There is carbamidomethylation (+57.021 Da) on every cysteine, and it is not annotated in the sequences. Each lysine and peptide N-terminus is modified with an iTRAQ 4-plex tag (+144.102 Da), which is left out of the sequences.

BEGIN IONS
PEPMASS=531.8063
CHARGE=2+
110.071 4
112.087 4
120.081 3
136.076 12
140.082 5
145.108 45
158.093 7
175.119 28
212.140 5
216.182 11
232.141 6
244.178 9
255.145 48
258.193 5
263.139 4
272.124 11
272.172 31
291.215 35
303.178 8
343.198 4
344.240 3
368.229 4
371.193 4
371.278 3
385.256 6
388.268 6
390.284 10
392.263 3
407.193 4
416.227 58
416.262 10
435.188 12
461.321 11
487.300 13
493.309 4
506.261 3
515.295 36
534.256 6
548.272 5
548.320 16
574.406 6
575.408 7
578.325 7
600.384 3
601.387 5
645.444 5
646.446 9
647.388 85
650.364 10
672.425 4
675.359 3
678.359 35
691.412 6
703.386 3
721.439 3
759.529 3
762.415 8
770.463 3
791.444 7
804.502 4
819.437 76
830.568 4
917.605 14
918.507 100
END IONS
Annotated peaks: 175.12 (y1 +R); 272.17 (y2 +P); 385.26 (y3 +I); 548.32 (y4 +Y); 647.39 (y5 +V); 762.42 (y6 +D); 819.44 (y7 +G); 244.18 (b1 +V); 416.23 (b3 +GD); 515.30 (b4 +V); 678.36 (b5 +Y); 791.44 (b6 +I); 158.09 (y1-NH3); 255.15 (y2-NH3); 368.23 (y3-NH3); 216.18 (a1); 487.30 (a4); 650.36 (a5); 263.14 (int(VY)); 272.12 (int(GDV)); 435.19 (int(GDVY)); 112.09 (Imm-R-NH3); 136.08 (Imm-Y); 145.11 (whole tag)
Best hit: VGDVYIPR (99%)
Mods: only the fixed ones
Chemical formula: C46[13C]3H79N12[15N]O13
Calculated monoisotopic mass: 1061.5991 Da
Cleavages seen: 7 of 7
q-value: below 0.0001
Protein match: Serine/arginine-rich splicing factor 2 (Srsf2, Q62093)
Organism: Mus musculus

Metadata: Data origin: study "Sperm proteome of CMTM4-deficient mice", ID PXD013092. Organism: Mus musculus. Recorded for this sample: material: sperm; itraq mix: Cmtm4 knockout and wild type. Digested with trypsin. Analysis was carried out on Q Exactive.